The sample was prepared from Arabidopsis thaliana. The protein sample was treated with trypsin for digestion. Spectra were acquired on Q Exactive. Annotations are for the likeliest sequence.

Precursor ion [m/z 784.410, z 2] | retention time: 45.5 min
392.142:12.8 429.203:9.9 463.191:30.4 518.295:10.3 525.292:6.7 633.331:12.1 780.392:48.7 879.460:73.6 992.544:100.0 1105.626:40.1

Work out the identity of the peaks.
518.295 [y4]; 780.392 [y6]; 879.460 [y7]; 992.544 [y8]; 1105.626 [y9]; 392.142 [b3]; 429.203 [int. DEAL]

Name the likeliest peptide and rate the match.
FDEALIVFDEITR (99%)

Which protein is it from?
DExH-box ATP-dependent RNA helicase DExH2 (NIH, F4IDQ6), residues 970 to 982 (shared; other genes: 3).